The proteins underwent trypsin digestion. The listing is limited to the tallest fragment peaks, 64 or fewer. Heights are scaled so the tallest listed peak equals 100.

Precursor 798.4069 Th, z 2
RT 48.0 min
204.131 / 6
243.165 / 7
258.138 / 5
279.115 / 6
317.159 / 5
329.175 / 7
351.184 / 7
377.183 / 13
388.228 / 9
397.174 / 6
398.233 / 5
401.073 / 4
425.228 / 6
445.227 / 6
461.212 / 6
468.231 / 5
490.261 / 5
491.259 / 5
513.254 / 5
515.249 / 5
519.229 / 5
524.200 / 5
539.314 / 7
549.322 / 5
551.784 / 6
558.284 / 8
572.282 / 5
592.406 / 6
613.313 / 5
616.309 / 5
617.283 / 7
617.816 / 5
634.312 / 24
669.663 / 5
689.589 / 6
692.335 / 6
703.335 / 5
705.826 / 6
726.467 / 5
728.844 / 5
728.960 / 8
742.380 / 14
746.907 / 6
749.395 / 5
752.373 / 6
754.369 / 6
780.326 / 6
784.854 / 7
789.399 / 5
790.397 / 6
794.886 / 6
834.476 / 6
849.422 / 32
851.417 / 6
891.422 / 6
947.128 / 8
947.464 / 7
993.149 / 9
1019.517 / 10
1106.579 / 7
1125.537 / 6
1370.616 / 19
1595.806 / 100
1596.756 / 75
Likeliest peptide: (cam)-GVYISGLPYSAANAR 0.40
Measured neutral mass: 1594.799 Da
Peak annotations: {"752.373": "y7", "849.422": "y8", "1019.517": "y10", "1106.579": "y11", "377.183": "b3", "490.261": "b4", "634.312": "b6", "572.282": "y6-NH3", "616.309": "b6-H2O", "789.399": "precursor-H2O(2+)"}